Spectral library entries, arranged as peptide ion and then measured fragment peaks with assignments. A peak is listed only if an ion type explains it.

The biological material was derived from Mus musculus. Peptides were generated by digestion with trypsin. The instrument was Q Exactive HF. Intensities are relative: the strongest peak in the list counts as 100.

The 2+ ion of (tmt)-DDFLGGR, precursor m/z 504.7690
- 120.0810 | 51 (F immonium)
- 158.0925 | 32 (y1-NH3)
- 175.1191 | 48 (y1)
- 215.1138 | 7 (y2-NH3)
- 230.1702 | 100 (tag ion)
- 263.1026 | 5 (DF internal)
- 272.1353 | 9 (y3-NH3)
- 345.1971 | 10 (b1)
- 460.2240 | 41 (b2)
- 549.3144 | 28 (y5)
- 579.2971 | 7 (a3)
- 607.2924 | 23 (b3)
- 664.3412 | 14 (y6)
- 692.3825 | 6 (a4)
- 720.3769 | 5 (b4)
Est. probability: 99%

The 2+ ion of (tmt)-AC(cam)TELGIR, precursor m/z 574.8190
- 133.0432 | 8 (C(cam) immonium)
- 143.1181 | 18 (LG-CO internal)
- 158.0926 | 21 (y1-NH3)
- 171.1129 | 7 (LG internal)
- 175.1191 | 62 (y1)
- 230.1702 | 100 (tag ion)
- 262.0855 | 6 (C(cam)T internal)
- 271.1763 | 6 (y2-NH3)
- 273.2124 | 14 (a1)
- 301.2073 | 20 (b1)
- 328.1980 | 8 (y3-NH3)
- 345.2247 | 8 (y3)
- 373.1184 | 7 (C(cam)TE-H2O internal)
- 391.1283 | 7 (C(cam)TE internal)
- 433.2434 | 8 (a2)
- 441.2821 | 9 (y4-NH3)
- 458.3084 | 31 (y4)
- 461.2378 | 20 (b2)
- 534.2915 | 11 (a3)
- 544.2751 | 5 (b3-H2O)
- 562.2857 | 21 (b3)
- 587.3503 | 5 (y5)
- 663.3335 | 25 (a4)
- 688.3990 | 6 (y6)
- 691.3284 | 72 (b4)
- 776.4162 | 6 (a5)
- 804.4119 | 17 (b5)
- 848.4290 | 9 (y7)
- 861.4340 | 40 (b6)
Est. probability: 99%

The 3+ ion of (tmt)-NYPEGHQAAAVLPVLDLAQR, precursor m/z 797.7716
- 169.1336 | 21 (PV-CO internal)
- 175.1191 | 29 (y1)
- 197.1286 | 20 (PV internal)
- 200.1030 | 13 (QA internal)
- 230.1702 | 52 (tag ion)
- 310.2125 | 12 (VLP internal)
- 344.2130 | 29 (b1)
- 425.2393 | 40 (PVLD internal)
- 464.2296 | 45 (b6^2)
- 479.2816 | 21 (a2)
- 487.2986 | 78 (y4)
- 507.2766 | 63 (b2)
- 519.2540 | 13 (b7-H2O^2)
- 528.2592 | 100 (b7^2)
- 538.3239 | 10 (PVLDL internal)
- 554.7722 | 10 (b8-H2O^2)
- 555.2629 | 11 (b8-NH3^2)
- 563.7773 | 82 (b8^2)
- 599.2961 | 45 (b9^2)
- 634.8149 | 13 (b10^2)
- 715.4107 | 9 (y6)
- 733.3719 | 42 (b4)
- 790.3934 | 86 (b5)
- 899.4566 | 12 (a6)
- 911.5309 | 62 (y8)
- 927.4519 | 23 (b6)
- 1024.6154 | 18 (y9)
- 1123.6818 | 9 (y10)
- 1194.7198 | 12 (y11)
- 1265.7572 | 9 (y12)
Est. probability: 99%

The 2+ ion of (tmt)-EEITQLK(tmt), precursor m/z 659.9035
- 230.1703 | 100 (tag ion)
- 331.2180 | 12 (a1)
- 359.2127 | 17 (b1)
- 376.2759 | 35 (y1)
- 460.2607 | 11 (a2)
- 488.2557 | 41 (b2)
- 489.3598 | 13 (y2)
- 573.3445 | 7 (a3)
- 601.3399 | 14 (b3)
- 617.4191 | 6 (y3)
- 702.3873 | 13 (b4)
- 718.4664 | 14 (y4)
- 802.4509 | 6 (a5)
- 812.4357 | 7 (b5-H2O)
- 830.4465 | 17 (b5)
- 831.5515 | 5 (y5)
- 943.5317 | 7 (b6)
- 960.5944 | 4 (y6)
Est. probability: 99%

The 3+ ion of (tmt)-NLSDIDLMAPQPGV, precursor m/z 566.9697
- 141.1024 | 8 (AP-CO internal)
- 155.0817 | 32 (PG internal)
- 169.0974 | 8 (AP internal)
- 175.1079 | 9 (y2)
- 198.1238 | 6 (PQ-CO internal)
- 201.1235 | 17 (LS internal)
- 226.1186 | 57 (PQ internal)
- 229.1183 | 18 (DI internal)
- 230.1705 | 48 (tag ion)
- 272.1603 | 69 (y3)
- 344.2133 | 43 (b1)
- 429.3045 | 5 (a2)
- 457.2966 | 25 (b2)
- 544.3299 | 18 (b3)
- 659.3565 | 100 (b4)
- 772.4396 | 5 (b5)
- 887.4673 | 88 (b6)
- 1000.5525 | 7 (b7)
Est. probability: 99%